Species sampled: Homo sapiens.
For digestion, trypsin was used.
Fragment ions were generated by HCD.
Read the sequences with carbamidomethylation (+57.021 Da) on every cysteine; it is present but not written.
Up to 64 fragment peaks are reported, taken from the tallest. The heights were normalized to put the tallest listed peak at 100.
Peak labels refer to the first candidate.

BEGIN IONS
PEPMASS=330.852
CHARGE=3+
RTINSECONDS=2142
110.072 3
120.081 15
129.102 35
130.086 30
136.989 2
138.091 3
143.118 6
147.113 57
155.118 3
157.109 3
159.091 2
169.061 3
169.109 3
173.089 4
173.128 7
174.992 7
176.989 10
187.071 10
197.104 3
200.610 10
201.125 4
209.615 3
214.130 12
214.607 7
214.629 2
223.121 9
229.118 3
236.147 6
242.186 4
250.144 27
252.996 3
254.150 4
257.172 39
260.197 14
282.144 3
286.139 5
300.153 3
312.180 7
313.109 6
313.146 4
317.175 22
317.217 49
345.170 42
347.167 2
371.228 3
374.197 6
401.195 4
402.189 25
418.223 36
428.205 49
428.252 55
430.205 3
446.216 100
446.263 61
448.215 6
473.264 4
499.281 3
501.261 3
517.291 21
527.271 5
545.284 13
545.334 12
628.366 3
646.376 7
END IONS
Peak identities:
147.113  y1 +K
260.197  y2 +L
317.217  y3 +G
446.263  y4 +E
545.334  y5 +V
646.376  y6 +T
214.130  b2 +RG
345.170  b3 +M
173.089  b3²⁺
446.216  b4 +T
545.284  b5 +V
129.102  y1-H2O
130.086  y1-NH3
242.186  y2-H2O
428.252  y4-H2O
214.629  y4-H2O²⁺
628.366  y6-H2O
197.104  b2-NH3
428.205  b4-H2O
214.607  b4-H2O²⁺
527.271  b5-H2O
317.175  a3
418.223  a4
517.291  a5
169.061  EG-H2O internal
173.128  TV-CO internal
187.071  EG internal
201.125  TV internal
229.118  VE internal
282.144  EGL-H2O internal
286.139  VEG internal
300.153  EGL internal
ID: RGMTVEGLK
Probability correct: 0.99
Modified residues: none; Chemical formula: C41H75N13O13S; Calculated monoisotopic mass: 989.5328 Da; Bond coverage: 7 of 8; Protein: Bifunctional glutamate/proline--tRNA ligase (EPRS1, P07814); Location: 464-472; Measured neutral mass: 989.534 Da